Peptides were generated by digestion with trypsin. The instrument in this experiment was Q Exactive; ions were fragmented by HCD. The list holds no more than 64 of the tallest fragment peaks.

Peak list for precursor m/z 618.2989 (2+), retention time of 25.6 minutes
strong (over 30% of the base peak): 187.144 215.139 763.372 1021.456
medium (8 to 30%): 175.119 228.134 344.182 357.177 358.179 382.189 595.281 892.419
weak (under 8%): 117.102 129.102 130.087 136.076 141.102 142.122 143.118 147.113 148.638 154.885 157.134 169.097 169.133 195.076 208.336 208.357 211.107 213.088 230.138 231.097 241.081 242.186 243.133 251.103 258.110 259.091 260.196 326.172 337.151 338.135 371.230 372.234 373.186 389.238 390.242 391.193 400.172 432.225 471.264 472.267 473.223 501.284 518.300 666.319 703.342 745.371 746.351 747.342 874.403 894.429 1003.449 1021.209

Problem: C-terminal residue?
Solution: Arginine (R).

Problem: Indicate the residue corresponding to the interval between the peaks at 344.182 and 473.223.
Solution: Gap 129.041: glutamate (E), residue mass 129.043.

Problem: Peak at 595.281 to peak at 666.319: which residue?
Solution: The two peaks differ by 71.038; this matches alanine (A), residue mass 71.037.

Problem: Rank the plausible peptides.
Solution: TIEEPAGFSER (confidence 0.99)

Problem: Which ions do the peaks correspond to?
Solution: 141.102 int PA-CO, 169.097 int PA, 175.119 y1, 187.144 a2, 215.139 b2, 231.097 int EE-CO, 241.081 int EE-H2O, 243.133 int IE, 259.091 int EE, 326.172 b3-H2O, 344.182 b3, 373.186 y3-H2O, 382.189 y7++, 391.193 y3, 473.223 b4, 595.281 y5, 666.319 y6, 746.351 y7-NH3, 763.372 y7, 874.403 y8-H2O, 892.419 y8, 1003.449 y9-H2O, 1021.456 y9

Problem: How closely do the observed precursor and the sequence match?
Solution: We calculate m/z 618.2988, so the error is +0.2 ppm.

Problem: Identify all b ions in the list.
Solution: b2, b3 and b4.